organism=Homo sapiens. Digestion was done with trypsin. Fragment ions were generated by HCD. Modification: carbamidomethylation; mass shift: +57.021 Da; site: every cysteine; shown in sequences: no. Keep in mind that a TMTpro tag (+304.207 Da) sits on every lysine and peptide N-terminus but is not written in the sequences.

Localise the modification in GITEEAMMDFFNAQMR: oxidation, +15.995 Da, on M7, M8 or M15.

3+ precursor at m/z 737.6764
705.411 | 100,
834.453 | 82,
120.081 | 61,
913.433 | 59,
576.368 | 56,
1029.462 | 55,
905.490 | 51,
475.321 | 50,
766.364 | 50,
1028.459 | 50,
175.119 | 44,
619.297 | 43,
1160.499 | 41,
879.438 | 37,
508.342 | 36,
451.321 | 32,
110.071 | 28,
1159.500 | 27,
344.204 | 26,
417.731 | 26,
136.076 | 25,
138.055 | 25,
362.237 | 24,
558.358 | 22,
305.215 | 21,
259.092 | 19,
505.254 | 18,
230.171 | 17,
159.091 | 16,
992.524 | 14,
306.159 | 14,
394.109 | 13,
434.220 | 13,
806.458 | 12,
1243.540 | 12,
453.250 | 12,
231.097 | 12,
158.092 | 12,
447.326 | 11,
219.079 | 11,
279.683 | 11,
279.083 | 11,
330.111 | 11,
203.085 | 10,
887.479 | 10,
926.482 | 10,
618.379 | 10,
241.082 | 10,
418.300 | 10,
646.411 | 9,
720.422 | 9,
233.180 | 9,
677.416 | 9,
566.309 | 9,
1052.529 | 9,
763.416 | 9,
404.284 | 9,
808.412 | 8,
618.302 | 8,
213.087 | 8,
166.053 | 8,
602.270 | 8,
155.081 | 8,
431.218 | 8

With the modification on M7 there is a fit to b7 at 1052.529 and y9 at 1159.500; with it on M8 there is not. Localization to M7 is in line with y6 at 766.364, y7 at 913.433 and y8 at 1028.459; localization to M15 is not. The modification is placed on M7, which gives GITEEAM(ox)MDFFNAQMR.

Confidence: 0.98
Explained peaks: 120.081 imm. F, 158.092 y1-NH3, 175.119 y1, 213.087 int. TE-H2O, 219.079 int. AM(ox), 231.097 int. TE, 241.082 int. EE-H2O, 259.092 int. EE, 279.083 int. M(ox)M, 305.215 whole tag, 306.159 y2, 362.237 b1, 394.109 int. M(ox)MD, 434.220 y3, 447.326 a2, 475.321 b2, 505.254 y4, 558.358 b3-H2O, 576.368 b3, 602.270 y5-NH3, 619.297 y5, 677.416 a4, 705.411 b4, 766.364 y6, 806.458 a5, 834.453 b5, 887.479 b6-H2O, 905.490 b6, 913.433 y7, 1028.459 y8, 1029.462 y8 13C, 1052.529 b7, 1159.500 y9